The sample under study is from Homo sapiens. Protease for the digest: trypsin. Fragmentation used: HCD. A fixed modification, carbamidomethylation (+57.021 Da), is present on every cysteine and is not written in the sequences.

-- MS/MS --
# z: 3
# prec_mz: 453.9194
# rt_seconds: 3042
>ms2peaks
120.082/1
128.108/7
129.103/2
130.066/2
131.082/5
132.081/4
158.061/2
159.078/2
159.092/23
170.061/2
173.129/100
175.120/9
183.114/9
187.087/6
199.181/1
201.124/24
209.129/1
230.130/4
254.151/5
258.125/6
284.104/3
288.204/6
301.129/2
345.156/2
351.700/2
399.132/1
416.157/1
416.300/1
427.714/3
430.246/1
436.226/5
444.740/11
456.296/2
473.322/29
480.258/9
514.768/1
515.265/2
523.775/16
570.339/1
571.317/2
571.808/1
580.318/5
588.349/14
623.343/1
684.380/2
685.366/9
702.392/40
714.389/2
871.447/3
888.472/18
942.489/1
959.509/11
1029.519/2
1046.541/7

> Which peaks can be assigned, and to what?
175.120 = y1 +R, 288.204 = y2 +I, 416.300 = y3 +K, 473.322 = y4 +G, 588.349 = y5 +D, 702.392 = y6 +N, 351.700 = y6^2+, 888.472 = y7 +W, 444.740 = y7^2+, 959.509 = y8 +A, 480.258 = y8^2+, 1046.541 = y9 +S, 523.775 = y9^2+, 580.318 = y10^2+ +I, 201.124 = b2 +SI, 456.296 = y4-NH3, 570.339 = y5-H2O, 571.317 = y5-NH3, 684.380 = y6-H2O, 685.366 = y6-NH3, 871.447 = y7-NH3, 436.226 = y7-NH3^2+, 942.489 = y8-NH3, 1029.519 = y9-NH3, 514.768 = y9-H2O^2+, 515.265 = y9-NH3^2+, 571.808 = y10-NH3^2+, 183.114 = b2-H2O, 173.129 = a2, 131.082 = internal SA-CO, 159.078 = internal SA, 230.130 = internal AW-CO, 258.125 = internal AW, 301.129 = internal WN, 345.156 = internal SAW, 416.157 = internal WND, 159.092 = immonium W

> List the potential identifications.
SIISAWNDGKIR, firm

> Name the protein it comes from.
Cilia- and flagella-associated protein 52 (CFAP52, Q8N1V2), residues 388 to 399.

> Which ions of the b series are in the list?
b2.

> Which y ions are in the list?
y1, y2, y3, y4, y5, y6, y7, y8, y9 and y10.